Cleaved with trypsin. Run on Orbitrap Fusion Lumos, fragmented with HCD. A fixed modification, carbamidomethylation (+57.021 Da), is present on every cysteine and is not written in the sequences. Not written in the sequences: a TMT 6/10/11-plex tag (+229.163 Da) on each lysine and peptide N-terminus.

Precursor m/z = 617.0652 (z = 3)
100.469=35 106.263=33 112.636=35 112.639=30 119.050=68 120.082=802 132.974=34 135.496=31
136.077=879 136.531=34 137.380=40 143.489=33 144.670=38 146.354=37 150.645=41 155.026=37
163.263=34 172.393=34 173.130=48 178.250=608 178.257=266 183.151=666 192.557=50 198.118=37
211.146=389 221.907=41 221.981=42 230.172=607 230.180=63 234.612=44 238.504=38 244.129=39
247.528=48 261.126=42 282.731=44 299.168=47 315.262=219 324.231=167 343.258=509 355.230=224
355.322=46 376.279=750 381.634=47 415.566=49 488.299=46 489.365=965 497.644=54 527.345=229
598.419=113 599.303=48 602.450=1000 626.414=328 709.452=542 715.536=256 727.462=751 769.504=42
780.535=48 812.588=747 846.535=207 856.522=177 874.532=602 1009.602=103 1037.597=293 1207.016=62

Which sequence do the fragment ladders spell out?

The 3+ precursor at m/z 617.0652 corresponds to a neutral mass of 1848.174 Da.

Beginning at water plus a proton (19.018), read the y ions from the C-terminus:
y1 376.279: +357.261 = K(+229.16)
y2 489.365: +113.086 = L/I
y3 602.450: +113.085 = L/I
y4 715.536: +113.086 = L/I
y5 812.588: +97.052 = P
Last y ion to whole peptide (MH+): 1036.59 = a gap (residues unknown)

Series: b; read from: N-terminus; start: a proton (1.007):
b1 343.258: +342.251 = L/I with the terminal +229.16
b3 527.345: +184.087 = a mass that would fit P + S
b4 626.414: +99.069 = V
b5 727.462: +101.048 = T
b6 874.532: +147.070 = F
b7 1037.597: +163.065 = Y

These steps get as far as L<184.087>VTFYPLLLK, leaving the gaps open. I and L are not distinguished.

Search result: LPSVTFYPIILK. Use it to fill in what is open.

184.087 Da is PS, whose residues add up to 184.085.
The peptide's calculated mass is 1848.153 Da.

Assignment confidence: very strong, 99%
Peaks accounted for:
m/z 376.28: y1
m/z 489.37: y2
m/z 602.45: y3
m/z 715.54: y4
m/z 812.59: y5
m/z 343.26: b1
m/z 527.35: b3
m/z 626.41: b4
m/z 727.46: b5
m/z 874.53: b6
m/z 1037.60: b7
m/z 709.45: b5-H2O
m/z 856.52: b6-H2O
m/z 315.26: a1
m/z 598.42: a4
m/z 846.54: a6
m/z 1009.60: a7
m/z 183.15: int PI-CO
m/z 211.15: int PI
m/z 261.13: int YP
m/z 324.23: int PII
m/z 120.08: imm F
m/z 136.08: imm Y
m/z 230.17: intact tag